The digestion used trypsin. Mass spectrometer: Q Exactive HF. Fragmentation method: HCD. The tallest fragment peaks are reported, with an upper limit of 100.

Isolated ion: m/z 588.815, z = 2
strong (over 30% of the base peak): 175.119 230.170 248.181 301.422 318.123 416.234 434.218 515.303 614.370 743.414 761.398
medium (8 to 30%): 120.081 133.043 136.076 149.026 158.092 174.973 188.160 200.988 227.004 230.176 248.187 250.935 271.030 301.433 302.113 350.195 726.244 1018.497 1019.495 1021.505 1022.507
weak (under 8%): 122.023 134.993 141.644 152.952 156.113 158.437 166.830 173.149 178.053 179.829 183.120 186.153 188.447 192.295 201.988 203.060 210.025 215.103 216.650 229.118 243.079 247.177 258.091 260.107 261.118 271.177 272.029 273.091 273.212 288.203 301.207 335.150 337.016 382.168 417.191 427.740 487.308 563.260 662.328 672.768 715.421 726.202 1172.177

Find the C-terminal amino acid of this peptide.
Arginine, written R.

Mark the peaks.
y1 +R	175.119
y2 +C(+57.02)	335.150
y3 +V	434.218
y4 +E	563.260
y5 +V	662.328
y6 +V	761.398
b1 +(+229.16)-A	301.207
b2 +D	416.234
b3 +V	515.303
b4 +V	614.370
b5 +E	743.414
y1-NH3	158.092
y2-NH3	318.123
y3-NH3	417.191
a1	273.212
a3	487.308
a5	715.421
immonium C(cam)	133.043
intact tag	230.170

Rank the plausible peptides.
(+229.16)-ADVVEVC(+57.02)R, probability 0.99

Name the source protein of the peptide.
Transmembrane protein 74 (Tmem74, Q8BQU7), residues 52 to 59.